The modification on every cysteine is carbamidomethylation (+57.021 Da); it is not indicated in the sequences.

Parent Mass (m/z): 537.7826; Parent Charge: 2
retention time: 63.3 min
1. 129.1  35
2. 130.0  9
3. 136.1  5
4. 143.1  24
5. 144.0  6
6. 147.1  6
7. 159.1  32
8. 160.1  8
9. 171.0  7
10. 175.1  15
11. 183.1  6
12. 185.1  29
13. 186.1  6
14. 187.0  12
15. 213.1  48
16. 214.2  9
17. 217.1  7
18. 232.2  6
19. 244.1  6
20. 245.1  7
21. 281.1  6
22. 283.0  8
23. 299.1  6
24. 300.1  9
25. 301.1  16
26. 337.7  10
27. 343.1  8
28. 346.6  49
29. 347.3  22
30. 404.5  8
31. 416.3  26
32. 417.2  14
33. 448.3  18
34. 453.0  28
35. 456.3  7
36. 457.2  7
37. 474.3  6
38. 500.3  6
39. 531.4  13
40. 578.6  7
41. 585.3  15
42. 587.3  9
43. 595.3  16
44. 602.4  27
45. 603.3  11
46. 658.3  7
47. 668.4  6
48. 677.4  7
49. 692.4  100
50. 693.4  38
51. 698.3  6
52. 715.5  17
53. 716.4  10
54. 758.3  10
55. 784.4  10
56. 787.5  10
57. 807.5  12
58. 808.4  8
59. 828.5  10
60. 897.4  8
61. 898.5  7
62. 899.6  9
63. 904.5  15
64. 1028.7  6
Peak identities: 143.1: a2, 171.0: b2, 175.1: y1, 337.7: y6-H2O 2+, 346.6: y6 2+, 347.3: y3, 404.5: y7 2+, 448.3: y4, 453.0: y8 2+, 595.3: y5, 692.4: y6, 693.4: y6 isotope, 807.5: y7, 808.4: y7 isotope, 904.5: y8
Proposed sequence: GLPDPFTATR
Reliability: 0.99
Other possibilities: none found
Calculated monoisotopic mass: 1073.5506 Da | Backbone bonds with an ion: 7 of 9 | Protein: Anthranilate synthase component II trpG (trpG, I7FCA3) | Location: 124-133 | Organism: Mycolicibacterium smegmatis | Observed mass: 1073.551 Da

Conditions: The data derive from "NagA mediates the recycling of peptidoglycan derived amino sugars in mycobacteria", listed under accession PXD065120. The biological material was derived from Mycolicibacterium smegmatis. Conditions of this sample: material: whole cells; medium: Middlebrook 7H9; time: mid-exponential phase (OD600 0.8); genotype: nagA deletion mutant. Enzyme: trypsin. Analysis was carried out on Orbitrap Fusion. Fragment tolerance: 0.5 m/z.